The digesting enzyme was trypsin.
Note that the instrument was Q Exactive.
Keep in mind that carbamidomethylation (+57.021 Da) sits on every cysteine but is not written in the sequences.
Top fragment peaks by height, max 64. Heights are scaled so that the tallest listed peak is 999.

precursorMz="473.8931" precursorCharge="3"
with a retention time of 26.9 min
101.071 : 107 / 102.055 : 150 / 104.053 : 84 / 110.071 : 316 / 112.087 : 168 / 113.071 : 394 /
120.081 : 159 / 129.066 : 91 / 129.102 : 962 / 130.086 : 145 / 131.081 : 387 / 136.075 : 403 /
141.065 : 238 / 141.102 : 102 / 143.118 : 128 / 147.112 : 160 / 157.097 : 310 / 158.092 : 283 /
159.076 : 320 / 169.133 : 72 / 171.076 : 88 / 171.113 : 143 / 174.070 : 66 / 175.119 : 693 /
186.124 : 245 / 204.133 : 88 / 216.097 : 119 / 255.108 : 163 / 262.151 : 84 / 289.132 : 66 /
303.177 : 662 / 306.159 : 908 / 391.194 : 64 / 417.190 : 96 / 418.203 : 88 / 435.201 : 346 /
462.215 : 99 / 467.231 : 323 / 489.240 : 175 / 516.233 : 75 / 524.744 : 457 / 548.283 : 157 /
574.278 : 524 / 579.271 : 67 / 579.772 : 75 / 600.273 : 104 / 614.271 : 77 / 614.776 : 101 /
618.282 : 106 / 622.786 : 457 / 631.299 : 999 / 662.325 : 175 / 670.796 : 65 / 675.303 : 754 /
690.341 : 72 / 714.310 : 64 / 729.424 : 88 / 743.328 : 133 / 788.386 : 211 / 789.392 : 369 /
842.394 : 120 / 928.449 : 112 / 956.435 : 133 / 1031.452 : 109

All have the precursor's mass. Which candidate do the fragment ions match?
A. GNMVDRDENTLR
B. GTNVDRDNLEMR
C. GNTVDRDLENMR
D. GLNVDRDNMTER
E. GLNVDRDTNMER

B, namely GTNVDRDNLEMR. Counting the matched b and y ions gives 1 for A, 10 for B, 6 for C, 2 for D and 3 for E.

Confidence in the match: 99%
Interpreted peaks: 631.299 y(10) 2+, 306.159 y(2), 175.119 y(1), 574.278 y(9) 2+, 524.744 y(8) 2+, 622.786 y(10)-NH3 2+, 131.081 a(2), 435.201 y(3), 467.231 y(7) 2+, 159.076 b(2), 158.092 y(1)-NH3, 141.065 b(2)-H2O, 662.325 y(5), 112.087 R-NH3 immonium, 255.108 b(3)-H2O, 548.283 y(4), 102.055 E immonium, 216.097 int. TN, 1031.452 y(8)-NH3, 614.776 b(11)-H2O 2+ 13C, 417.190 y(3)-H2O, 104.053 M immonium, 614.271 b(11)-H2O 2+, 516.233 y(8)-NH3 2+, 289.132 y(2)-NH3